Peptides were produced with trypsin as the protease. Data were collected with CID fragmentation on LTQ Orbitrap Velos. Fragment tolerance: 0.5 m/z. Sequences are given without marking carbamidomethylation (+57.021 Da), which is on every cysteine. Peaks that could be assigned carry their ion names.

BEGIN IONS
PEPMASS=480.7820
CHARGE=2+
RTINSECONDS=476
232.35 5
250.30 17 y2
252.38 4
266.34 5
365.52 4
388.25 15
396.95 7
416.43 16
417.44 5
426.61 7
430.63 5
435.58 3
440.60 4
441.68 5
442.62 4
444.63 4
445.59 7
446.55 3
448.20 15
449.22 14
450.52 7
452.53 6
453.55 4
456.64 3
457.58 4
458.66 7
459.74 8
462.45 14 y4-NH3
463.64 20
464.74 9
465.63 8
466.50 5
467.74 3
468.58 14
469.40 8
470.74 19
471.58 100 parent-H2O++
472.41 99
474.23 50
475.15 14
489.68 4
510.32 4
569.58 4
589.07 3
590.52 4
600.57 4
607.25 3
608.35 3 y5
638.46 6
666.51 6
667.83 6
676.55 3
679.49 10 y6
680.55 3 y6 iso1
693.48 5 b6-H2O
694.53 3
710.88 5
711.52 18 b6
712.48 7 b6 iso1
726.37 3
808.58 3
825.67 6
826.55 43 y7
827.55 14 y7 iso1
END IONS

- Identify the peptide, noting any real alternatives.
  K(+6.02)FAETQPK(+6.02)
Match confidence: 90%
Lower-ranked matches: none

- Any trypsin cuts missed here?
  The peptide contains none.